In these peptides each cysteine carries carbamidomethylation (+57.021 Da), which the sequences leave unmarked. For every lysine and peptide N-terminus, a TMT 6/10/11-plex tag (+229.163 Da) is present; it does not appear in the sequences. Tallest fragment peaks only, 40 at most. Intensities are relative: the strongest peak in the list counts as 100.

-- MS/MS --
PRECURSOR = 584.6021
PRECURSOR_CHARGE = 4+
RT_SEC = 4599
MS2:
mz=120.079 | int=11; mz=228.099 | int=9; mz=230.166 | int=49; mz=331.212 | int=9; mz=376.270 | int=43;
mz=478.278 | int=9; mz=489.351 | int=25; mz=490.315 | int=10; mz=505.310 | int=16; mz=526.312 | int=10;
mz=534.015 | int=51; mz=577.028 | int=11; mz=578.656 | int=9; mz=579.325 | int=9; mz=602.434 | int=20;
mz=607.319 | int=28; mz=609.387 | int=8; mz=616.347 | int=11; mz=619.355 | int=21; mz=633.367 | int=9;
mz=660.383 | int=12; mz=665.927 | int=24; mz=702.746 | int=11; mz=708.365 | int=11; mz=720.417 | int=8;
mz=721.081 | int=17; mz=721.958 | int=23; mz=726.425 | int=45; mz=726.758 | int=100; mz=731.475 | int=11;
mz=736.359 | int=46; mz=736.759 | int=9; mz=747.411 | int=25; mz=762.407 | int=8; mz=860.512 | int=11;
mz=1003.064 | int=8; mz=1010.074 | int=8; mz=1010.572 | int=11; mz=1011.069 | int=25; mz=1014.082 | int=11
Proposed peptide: TFEELRLKEELLK
Conf.: 0.99
Other possibilities: none
Precursor mass error: -14.5 ppm | Share of listed intensity explained: 50% | From protein: ATP-dependent RNA helicase DDX25 (Ddx25, Q9QY15) | Position in protein: 99-111 | Taxon: Mus musculus | Neutral mass: 2334.379 Da | Residues the ladder does not order: L5-R6
Identified fragments: 120.079 = immonium F, 230.166 = intact tag, 331.212 = b1, 376.270 = y1, 478.278 = b2, 489.351 = y2, 534.015 = y9+++, 577.028 = y10+++, 578.656 = b10+++, 579.325 = a3, 602.434 = y3, 607.319 = b3, 609.387 = y6++, 616.347 = b11+++, 665.927 = y7++, 708.365 = a4, 731.475 = y4, 736.359 = b4, 860.512 = y5
Probable co-eluting peptide: FLEQLEEQEK, 3+, precursor 584.32. Ions: 490.315 = b2, 505.310 = y2, 619.355 = b3, 633.367 = y3, 747.411 = b4, 762.407 = y4

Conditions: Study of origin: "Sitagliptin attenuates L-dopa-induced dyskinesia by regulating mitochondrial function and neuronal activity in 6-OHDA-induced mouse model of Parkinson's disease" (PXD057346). Sample origin: Mus musculus. Proteolytic enzyme: trypsin. Instrument = Orbitrap Exploris 240; fragmentation = HCD.